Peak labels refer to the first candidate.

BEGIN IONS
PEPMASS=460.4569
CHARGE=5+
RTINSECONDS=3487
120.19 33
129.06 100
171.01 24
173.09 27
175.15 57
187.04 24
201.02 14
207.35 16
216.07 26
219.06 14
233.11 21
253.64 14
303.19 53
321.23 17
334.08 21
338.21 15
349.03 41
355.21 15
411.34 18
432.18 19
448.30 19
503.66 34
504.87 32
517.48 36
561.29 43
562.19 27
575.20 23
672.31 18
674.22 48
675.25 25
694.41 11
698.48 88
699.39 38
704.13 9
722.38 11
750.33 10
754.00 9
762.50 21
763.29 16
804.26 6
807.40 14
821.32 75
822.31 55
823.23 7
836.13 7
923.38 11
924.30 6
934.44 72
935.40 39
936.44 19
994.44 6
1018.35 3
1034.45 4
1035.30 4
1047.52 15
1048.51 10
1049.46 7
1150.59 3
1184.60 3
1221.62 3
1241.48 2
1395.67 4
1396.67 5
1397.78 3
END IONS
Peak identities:
120.19  immonium F
173.09  a(2)
175.15  y(1)
201.02  b(2)
303.19  y(2)
411.34  y(6) 2+
432.18  y(3)
561.29  y(4)
674.22  y(5)
675.25  y(5) M+1
698.48  y(12) 2+
762.50  y(13) 2+
821.32  y(6)
934.44  y(7)
935.40  y(7) M+1
1047.52  y(8)
1048.51  y(8) M+1
1184.60  y(9)
1241.48  y(10)
1395.67  y(12)
Top hit: ISQGEFLKPGGHILFLEEKR (very strong)
Error: -2.2 ppm
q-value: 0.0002
Protein match: GB1/RHD3-type G domain-containing protein (Q6DCG7)
Measured neutral mass: 2297.248 Da
Residues the ladder does not order: I1-S2, Q3-L7, P9-G10

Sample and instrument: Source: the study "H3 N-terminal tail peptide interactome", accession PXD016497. Origin (species): Xenopus laevis. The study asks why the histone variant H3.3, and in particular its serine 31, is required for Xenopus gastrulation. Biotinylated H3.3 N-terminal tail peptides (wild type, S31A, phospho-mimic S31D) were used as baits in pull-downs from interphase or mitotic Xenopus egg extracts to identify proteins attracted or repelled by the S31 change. Recorded for this sample: material: egg extract; extract: biotinylated H3.3 N-terminal tail peptide pull-down, streptavidin beads. Protease used: trypsin. The spectra come from Orbitrap Fusion, and fragmentation was by HCD. Fragment m/z values are accurate only to about 0.5.